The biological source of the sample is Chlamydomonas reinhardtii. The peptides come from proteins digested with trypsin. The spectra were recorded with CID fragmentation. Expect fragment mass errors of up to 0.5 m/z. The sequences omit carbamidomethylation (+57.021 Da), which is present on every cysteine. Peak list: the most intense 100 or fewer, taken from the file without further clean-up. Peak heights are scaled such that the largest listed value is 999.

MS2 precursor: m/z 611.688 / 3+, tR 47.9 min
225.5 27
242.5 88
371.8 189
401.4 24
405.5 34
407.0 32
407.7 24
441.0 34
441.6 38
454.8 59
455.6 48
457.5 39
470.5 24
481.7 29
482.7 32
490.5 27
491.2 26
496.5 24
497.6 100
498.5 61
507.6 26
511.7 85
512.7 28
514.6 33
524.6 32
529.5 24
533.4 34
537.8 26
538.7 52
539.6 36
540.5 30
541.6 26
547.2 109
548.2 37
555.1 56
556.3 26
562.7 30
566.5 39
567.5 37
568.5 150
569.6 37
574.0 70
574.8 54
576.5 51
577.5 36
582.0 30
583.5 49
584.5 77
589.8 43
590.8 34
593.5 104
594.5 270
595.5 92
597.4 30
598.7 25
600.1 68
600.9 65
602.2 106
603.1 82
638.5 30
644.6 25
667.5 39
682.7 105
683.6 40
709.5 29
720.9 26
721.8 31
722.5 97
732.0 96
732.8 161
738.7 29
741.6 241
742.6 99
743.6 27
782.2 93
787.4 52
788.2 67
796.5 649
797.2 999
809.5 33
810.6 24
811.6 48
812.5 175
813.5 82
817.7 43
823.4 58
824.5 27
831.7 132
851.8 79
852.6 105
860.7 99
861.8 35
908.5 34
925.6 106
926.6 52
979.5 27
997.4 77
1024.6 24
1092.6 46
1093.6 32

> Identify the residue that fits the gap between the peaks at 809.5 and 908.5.
The observed gap, 99.0, agrees with the residue mass of valine (V), 99.1.

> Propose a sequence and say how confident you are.
LQEVTTHVIAPIEALAK
Posterior probability: 0.99

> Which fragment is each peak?
511.7 b9 2+; 547.2 b10 2+; 682.7 y13 2+; 732.0 y14 2+; 741.6 y7; 742.6 y7 13C; 796.5 y15 2+; 809.5 b7; 812.5 y8; 813.5 y8 13C; 860.7 y16 2+; 908.5 b8; 925.6 y9; 926.6 y9 13C; 1024.6 y10; 1092.6 b10; 1093.6 b10 13C

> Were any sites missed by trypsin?
None present.